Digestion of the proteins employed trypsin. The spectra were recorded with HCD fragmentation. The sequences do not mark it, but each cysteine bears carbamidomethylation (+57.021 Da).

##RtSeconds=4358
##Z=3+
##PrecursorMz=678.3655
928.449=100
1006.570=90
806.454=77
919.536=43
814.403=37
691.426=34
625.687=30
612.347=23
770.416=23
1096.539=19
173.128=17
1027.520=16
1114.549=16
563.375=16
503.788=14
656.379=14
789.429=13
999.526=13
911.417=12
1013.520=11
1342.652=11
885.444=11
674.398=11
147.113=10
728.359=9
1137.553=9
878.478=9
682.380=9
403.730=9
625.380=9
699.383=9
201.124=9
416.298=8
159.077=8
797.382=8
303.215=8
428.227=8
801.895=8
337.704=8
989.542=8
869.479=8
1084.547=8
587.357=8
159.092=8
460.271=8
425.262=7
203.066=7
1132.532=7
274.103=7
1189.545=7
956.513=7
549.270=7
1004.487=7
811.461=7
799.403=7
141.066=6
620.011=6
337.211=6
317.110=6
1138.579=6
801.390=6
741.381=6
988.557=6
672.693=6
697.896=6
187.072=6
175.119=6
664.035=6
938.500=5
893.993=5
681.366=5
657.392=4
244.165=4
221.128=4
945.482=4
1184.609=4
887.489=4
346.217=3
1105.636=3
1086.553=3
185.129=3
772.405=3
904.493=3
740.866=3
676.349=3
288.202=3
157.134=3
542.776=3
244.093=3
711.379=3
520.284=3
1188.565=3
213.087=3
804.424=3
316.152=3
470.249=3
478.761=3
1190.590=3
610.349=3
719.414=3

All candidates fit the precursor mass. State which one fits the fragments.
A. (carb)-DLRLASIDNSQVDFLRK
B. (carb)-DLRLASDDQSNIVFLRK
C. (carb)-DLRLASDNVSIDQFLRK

The peptide is (carb)-DLRLASDNVSIDQFLRK (C). How many b and y ions does each candidate match? 8 for A, 10 for B and 23 for C.

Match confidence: 0.99
Peak identities: 141.07 = int AS-H2O | 147.11 = y1+ | 157.13 = int LA-CO | 159.08 = int AS | 173.13 = int SI-CO | 185.13 = int LA | 201.12 = int SI | 203.07 = int SD | 244.09 = int DQ | 274.10 = int ASD | 303.22 = y2+ | 316.15 = int SID | 317.11 = int SDN | 337.70 = y5-NH3++ | 346.22 = y5++ | 403.73 = y6++ | 416.30 = y3+ | 428.23 = b3+ | 460.27 = y7++ | 503.79 = y8++ | 549.27 = b10-NH3++ | 563.38 = y4+ | 610.35 = y10++ | 612.35 = b5+ | 625.69 = y16+++ | 672.69 = p-NH3+++ | 674.40 = y5-NH3+ | 681.37 = b6-H2O+ | 691.43 = y5+ | 699.38 = b6+ | 711.38 = y12++ | 789.43 = y6-NH3+ | 797.38 = b7-NH3+ | 806.45 = y6+ | 814.40 = b7+ | 911.42 = b8-NH3+ | 919.54 = y7+ | 928.45 = b8+ | 988.56 = y8-H2O+ | 989.54 = y8-NH3+ | 999.53 = a9+ | 1006.57 = y8+ | 1027.52 = b9+ | 1086.55 = a10+ | 1096.54 = b10-H2O+ | 1105.64 = y9+ | 1114.55 = b10+ | 1342.65 = b12+